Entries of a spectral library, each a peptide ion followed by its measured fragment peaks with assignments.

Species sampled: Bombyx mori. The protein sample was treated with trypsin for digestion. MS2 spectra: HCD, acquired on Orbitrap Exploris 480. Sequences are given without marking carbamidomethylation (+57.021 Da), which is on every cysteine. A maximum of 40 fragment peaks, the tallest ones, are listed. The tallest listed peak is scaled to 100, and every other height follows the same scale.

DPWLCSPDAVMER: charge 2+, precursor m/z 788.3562
[1363.6246,13%] = y11 / [1177.5421,45%] = y10 / [1148.5818,13%] / [1147.5771,11%] / [1096.5598,9%] / [1064.4578,89%] = y9 / [1047.5052,9%] / [1046.5265,9%] /
[983.4496,10%] / [947.4612,31%] / [904.4262,38%] = y8 / [846.4118,28%] / [817.3923,31%] = y7 / [753.4215,9%] / [718.3525,10%] / [666.3878,17%] /
[640.3375,11%] / [605.3117,25%] = y5 / [571.3119,19%] / [553.3019,57%] / [512.2570,14%] = b4 / [482.2645,11%] / [470.2645,16%] / [442.2691,13%] /
[440.2162,20%] / [425.2427,10%] / [399.1687,50%] = b3 / [357.1794,55%] / [286.1418,39%] = int. DAV / [284.1402,8%] = int. PW / [272.1780,10%] / [268.1667,8%] /
[242.1516,14%] / [215.1405,13%] / [213.0885,29%] = b2 / [201.1247,12%] / [185.0934,22%] = a2 / [175.1202,26%] = y1 / [173.1295,15%] / [159.0927,100%] = imm(W)
Assignment confidence: 99%

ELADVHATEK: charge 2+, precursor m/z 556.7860
[943.3577,12%] / [870.4376,40%] = y8 / [852.4299,5%] = y8-H2O / [799.3996,23%] = y7 / [734.3916,6%] / [724.3345,6%] / [684.3727,20%] = y6 / [647.3206,8%] = b6-H2O /
[595.2872,7%] / [585.3036,34%] = y5 / [567.2949,6%] = y5-H2O / [547.7812,12%] = parent-H2O^2+ / [494.2390,11%] / [448.2436,22%] = y4 / [436.2266,10%] = y8^2+ isotope / [435.7238,10%] = y8^2+ /
[423.2019,14%] = int. ADVH / [411.1903,13%] = b4-H2O / [377.2058,13%] = y3 / [365.1868,7%] / [342.6896,8%] = y6^2+ / [307.1459,5%] / [296.1631,7%] = b3-H2O / [258.1473,8%] = y2-H2O /
[243.1356,18%] = b2 / [237.1366,8%] = int. VH / [225.1250,11%] = b2-H2O / [215.1405,100%] = a2 / [209.1048,8%] = int. HA / [197.1297,31%] / [187.0731,6%] = int. AD / [185.0933,8%] /
[180.1032,7%] / [157.0980,10%] / [147.1138,30%] = y1 / [143.1189,22%] / [141.0671,6%] / [130.0872,22%] = y1-NH3 / [129.1031,29%] = y1-H2O / [129.0670,6%]
Assignment confidence: 99%